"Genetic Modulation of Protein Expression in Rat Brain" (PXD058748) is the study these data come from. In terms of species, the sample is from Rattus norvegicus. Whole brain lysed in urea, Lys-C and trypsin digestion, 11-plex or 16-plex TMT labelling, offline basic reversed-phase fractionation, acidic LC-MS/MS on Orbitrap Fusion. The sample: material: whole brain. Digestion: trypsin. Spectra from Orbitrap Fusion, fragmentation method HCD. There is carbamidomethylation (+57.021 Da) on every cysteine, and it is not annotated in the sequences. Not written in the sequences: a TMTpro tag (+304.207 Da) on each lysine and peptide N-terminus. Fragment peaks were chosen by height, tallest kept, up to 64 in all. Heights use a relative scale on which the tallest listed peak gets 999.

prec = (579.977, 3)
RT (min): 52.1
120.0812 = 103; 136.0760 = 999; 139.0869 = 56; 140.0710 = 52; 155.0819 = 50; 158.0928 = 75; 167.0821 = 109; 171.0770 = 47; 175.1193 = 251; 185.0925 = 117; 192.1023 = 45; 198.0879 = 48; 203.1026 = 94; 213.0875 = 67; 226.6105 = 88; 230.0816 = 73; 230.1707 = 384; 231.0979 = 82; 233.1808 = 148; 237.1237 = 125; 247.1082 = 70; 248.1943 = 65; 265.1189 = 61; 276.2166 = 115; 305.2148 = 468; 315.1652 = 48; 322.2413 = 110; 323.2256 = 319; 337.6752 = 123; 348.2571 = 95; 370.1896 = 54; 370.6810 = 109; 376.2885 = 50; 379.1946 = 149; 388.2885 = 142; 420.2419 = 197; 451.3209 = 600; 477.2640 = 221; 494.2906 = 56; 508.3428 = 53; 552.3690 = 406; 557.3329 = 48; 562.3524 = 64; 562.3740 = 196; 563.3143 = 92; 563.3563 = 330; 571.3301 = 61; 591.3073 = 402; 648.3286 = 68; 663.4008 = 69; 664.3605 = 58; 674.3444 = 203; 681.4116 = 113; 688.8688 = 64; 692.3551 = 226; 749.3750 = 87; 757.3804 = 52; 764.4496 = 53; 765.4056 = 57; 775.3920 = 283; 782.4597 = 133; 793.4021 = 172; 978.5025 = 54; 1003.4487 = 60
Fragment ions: 451.3209: y1 +K, 552.3690: y2 +T, 681.4116: y3 +E, 782.4597: y4 +T, 420.2419: b1 +D, 477.2640: b2 +G, 591.3073: b3 +N, 692.3551: b4 +T, 793.4021: b5 +T, 663.4008: y3-H2O, 764.4496: y4-H2O, 674.3444: b4-H2O, 775.3920: b5-H2O, 563.3143: a3, 664.3605: a4, 765.4056: a5, 185.0925: internal TT-H2O, 203.1026: internal TT, 213.0875: internal TE-H2O, 231.0979: internal TE, 237.1237: internal TY-CO, 247.1082: internal TY-H2O, 265.1189: internal TY, 136.0760: immonium Y, 305.2148: whole tag
Sequence: DGNTTYTETK
Conf.: high
Elemental formula: C62[13C]14H122N14[15N]4O27; Calculated mass: 1736.9078 Da; Cleavages seen: 9 of 9; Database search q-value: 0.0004; Observed mass: 1736.909 Da; Stretches of unproven order: none